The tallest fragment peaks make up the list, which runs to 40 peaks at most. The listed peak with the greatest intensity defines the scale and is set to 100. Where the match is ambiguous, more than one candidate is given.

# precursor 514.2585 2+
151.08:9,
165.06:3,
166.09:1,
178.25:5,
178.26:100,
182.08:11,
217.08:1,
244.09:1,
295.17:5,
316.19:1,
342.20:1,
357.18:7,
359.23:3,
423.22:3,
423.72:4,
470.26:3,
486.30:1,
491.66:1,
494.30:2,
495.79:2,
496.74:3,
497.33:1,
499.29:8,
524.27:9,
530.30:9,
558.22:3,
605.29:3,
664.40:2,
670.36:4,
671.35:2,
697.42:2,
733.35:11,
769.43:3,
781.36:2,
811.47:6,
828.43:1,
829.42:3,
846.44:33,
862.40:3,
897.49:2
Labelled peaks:
- 182.08: y1
- 244.09: b2
- 295.17: y2
- 357.18: b3
- 423.22: y3
- 524.27: y4
- 605.29: b5
- 733.35: b6
- 828.43: b7-H2O
- 829.42: b7-NH3
- 846.44: b7
ID: NEIFTQLY
Probability: 99%
Next best: none
Modified residues: none | Calculated mass: 1026.5022 Da | Mass error: +0.2 ppm | Backbone bonds with an ion: 6 of 7 | Neutral mass: 1026.502 Da
Another precursor seems to contribute: DIIQSM[Oxidation]ASF (2+, m/z 514.24): y1 166.09, b3 342.20, b4 470.26, y5 558.22, b8 862.40

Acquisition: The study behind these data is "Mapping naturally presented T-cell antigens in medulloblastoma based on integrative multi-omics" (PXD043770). Species sampled: Homo sapiens. Conditions of this sample: material: brain tumor tissue; clinical group: medulloblastoma; extract: HLA class I immunoprecipitation (W6/32). A protease was not used on the sample before the peptides were measured. Acquisition details: instrument Orbitrap Fusion Lumos, fragmentation CID.